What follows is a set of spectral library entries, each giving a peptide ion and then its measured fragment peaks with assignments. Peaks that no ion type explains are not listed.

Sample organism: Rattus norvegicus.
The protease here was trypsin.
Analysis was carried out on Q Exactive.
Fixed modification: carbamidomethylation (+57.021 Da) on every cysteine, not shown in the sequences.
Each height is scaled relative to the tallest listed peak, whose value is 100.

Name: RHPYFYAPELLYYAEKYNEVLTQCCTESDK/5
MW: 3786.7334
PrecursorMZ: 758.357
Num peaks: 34
294.169 23 b2
340.190 61 internal PEL
349.169 26 y3
351.182 29 b5^2+
432.713 41 b6^2+
453.271 19 internal PELL
468.226 42 b7^2+
478.212 11 y4
505.194 10 y8-H2O^2+
514.196 8 y8^2+
554.288 26 b4
564.716 19 y9^2+
579.269 27 y5
581.281 85 b9^2+
637.817 99 b10^2+
694.366 65 b11^2+
701.361 48 b5
739.286 48 y6
775.899 21 b12^2+
864.425 30 b6
899.322 93 y7
935.448 100 b7
1010.368 28 y8-NH3
1027.379 34 y8
1119.496 7 y18^2+
1128.430 80 y9
1160.062 10 b18^2+
1161.554 32 b9
1191.991 7 y19-H2O^2+
1201.018 7 y19^2+
1223.510 7 y10-H2O
1224.589 35 b19^2+
1241.522 28 y10
1387.726 7 b11
Confidence in the match: 99%